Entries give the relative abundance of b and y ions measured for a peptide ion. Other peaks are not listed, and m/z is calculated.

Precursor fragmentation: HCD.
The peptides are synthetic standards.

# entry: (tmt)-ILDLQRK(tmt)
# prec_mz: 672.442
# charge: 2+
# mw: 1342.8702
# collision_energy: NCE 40
peak_mz	norm. int.	Annotation
343.2543	52.0	b1
376.2757	97.0	y1
387.2634	54.0	y4^2
444.7769	3.0	y5^2
456.3383	21.0	b2
484.8082	4.0	b6^2
501.3189	5.0	y6^2
532.3768	8.0	y2
571.3653	100.0	b3
660.4354	6.0	y3
684.4493	15.0	b4
773.5195	74.0	y4
812.5079	18.0	b5
888.5464	18.0	y5
968.6090	12.0	b6
1001.6305	32.0	y6

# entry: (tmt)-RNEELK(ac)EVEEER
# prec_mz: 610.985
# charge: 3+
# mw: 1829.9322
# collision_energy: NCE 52
peak_mz	norm. int.	Annotation
175.1190	100.0	y1
193.6393	15.0	b1^2
250.6608	11.0	b2^2
304.1616	60.0	y2
315.1821	22.0	b3^2
379.7034	29.0	b4^2
386.2713	12.0	b1
433.2041	16.0	y3
436.2454	9.0	b5^2
500.3142	5.0	b2
521.2982	14.0	b6^2
562.2467	9.0	y4
585.8195	5.0	b7^2
629.3568	8.0	b3
661.3151	10.0	y5
758.3994	13.0	b4
790.3577	4.0	y6
871.4835	10.0	b5
960.4633	3.0	y7
1170.6316	1.0	b7

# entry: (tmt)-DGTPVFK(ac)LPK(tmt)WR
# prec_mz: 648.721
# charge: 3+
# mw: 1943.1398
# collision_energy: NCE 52
peak_mz	norm. int.	Annotation
175.1190	35.0	y1
345.1971	38.0	b1
361.1983	7.0	y2
402.2186	36.0	b2
408.2581	4.0	y4^2
503.2663	100.0	b3
600.3190	5.0	b4
623.3871	1.0	y7^2
699.3875	31.0	b5
718.4562	2.0	y3
815.5089	17.0	y4
846.4559	7.0	b6
928.5930	4.0	y5
1016.5614	2.0	b7
1098.6985	4.0	y6
1245.7670	4.0	y7

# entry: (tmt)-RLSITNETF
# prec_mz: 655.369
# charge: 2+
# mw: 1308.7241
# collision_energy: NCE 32
peak_mz	norm. int.	Annotation
166.0863	23.0	y1
267.1339	27.0	y2
350.2394	3.0	b4^2
386.2713	6.0	b1
400.7632	7.0	b5^2
457.7847	23.0	b6^2
522.3060	100.0	b7^2
572.8298	63.0	b8^2
586.3874	4.0	b3
611.2672	1.0	y5
699.4715	7.0	b4
800.5192	6.0	b5
914.5621	16.0	b6
1043.6046	23.0	b7
1144.6523	5.0	b8

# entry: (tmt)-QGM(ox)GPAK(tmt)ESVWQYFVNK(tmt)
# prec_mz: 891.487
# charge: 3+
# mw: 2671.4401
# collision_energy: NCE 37
peak_mz	norm. int.	Annotation
120.0811	5.0	imm. F
358.2288	46.0	b1
376.2757	66.0	y1
415.2502	17.0	b2
490.3187	100.0	y2
562.2856	6.0	b3
572.8311	5.0	b7^2
589.3871	60.0	y3
619.3071	5.0	b4
637.3524	13.0	b8^2
680.8684	25.0	b9^2
730.4026	20.0	b10^2
736.4555	68.0	y4
823.4423	16.0	b11^2
887.4716	24.0	b12^2
899.5188	63.0	y5
943.5325	7.0	y11^2
969.0032	10.0	b13^2
1027.5774	43.0	y6
1056.0881	11.0	y14^2
1213.6567	26.0	y7

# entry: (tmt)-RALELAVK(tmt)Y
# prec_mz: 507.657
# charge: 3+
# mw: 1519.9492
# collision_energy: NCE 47
peak_mz	norm. int.	Annotation
182.0812	12.0	y1
193.6393	27.0	b1^2
229.1579	13.0	b2^2
285.6999	12.0	b3^2
350.2212	100.0	b4^2
386.2713	37.0	b1
406.7632	37.0	b5^2
442.2818	34.0	b6^2
491.8160	5.0	b7^2
539.3391	79.0	y2
570.3925	16.0	b3
638.4075	39.0	y3
699.4351	78.0	b4
709.4446	27.0	y4
812.5192	39.0	b5
822.5287	10.0	y5
883.5563	52.0	b6
982.6247	8.0	b7

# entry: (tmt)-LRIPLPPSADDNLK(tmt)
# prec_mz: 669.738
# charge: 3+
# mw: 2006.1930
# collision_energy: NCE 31
peak_mz	norm. int.	Annotation
250.1813	3.0	b2^2
306.7234	2.0	b3^2
343.2543	3.0	b1
355.2498	2.0	b4^2
376.2757	30.0	y1
411.7918	27.0	b5^2
460.3181	46.0	b6^2
489.3598	13.0	y2
499.3554	2.0	b2
508.8445	10.0	b7^2
544.7929	7.0	y8^2
552.3605	11.0	b8^2
587.8791	15.0	b9^2
593.3193	100.0	y9^2
603.4027	28.0	y3
612.4395	3.0	b3
645.3926	40.0	b10^2
702.9061	48.0	b11^2
718.4297	25.0	y4
759.9275	20.0	b12^2
816.4695	12.0	b13^2
822.5763	45.0	b5
832.9803	3.0	y13^2
833.4566	18.0	y5
904.4937	13.0	y6
991.5258	13.0	y7
1088.5785	34.0	y8
1103.7139	2.0	b8
1174.7510	2.0	b9
1185.6312	18.0	y9
1289.7778	1.0	b10
1395.7681	2.0	y11
1404.8048	2.0	b11

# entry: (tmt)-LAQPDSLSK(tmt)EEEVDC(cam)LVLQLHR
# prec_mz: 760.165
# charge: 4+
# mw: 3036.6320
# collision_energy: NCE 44
peak_mz	norm. int.	Annotation
175.1190	54.0	y1
312.1779	14.0	y2
343.2543	52.0	b1
414.2914	68.0	b2
425.2619	17.0	y3
542.3500	100.0	b3
553.3205	25.0	y4
639.4027	3.0	b4
666.4045	53.0	y5
699.9215	7.0	b9^2
754.4297	27.0	b5
764.4427	10.0	b10^2
765.4730	39.0	y6
828.9641	11.0	b11^2
841.4617	21.0	b6
878.5571	11.0	y7
893.4854	19.0	b12^2
954.5458	4.0	b7
1000.5330	15.0	b14^2
1038.5876	10.0	y8
1041.5778	3.0	b8
1042.5541	3.0	y15^2
1080.5483	4.0	b15^2
1153.6146	9.0	y9

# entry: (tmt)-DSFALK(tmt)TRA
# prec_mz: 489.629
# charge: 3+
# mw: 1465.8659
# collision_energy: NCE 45
peak_mz	norm. int.	Annotation
246.1561	8.0	y2
345.1971	100.0	b1
347.2037	15.0	y3
409.2765	9.0	y5^2
432.2292	67.0	b2
444.7950	4.0	y6^2
518.3292	7.0	y7^2
560.8420	32.0	b6^2
561.8453	43.0	y8^2
579.2976	83.0	b3
650.3347	63.0	b4
704.4617	4.0	y4
763.4188	20.0	b5
817.5457	6.0	y5
888.5828	6.0	y6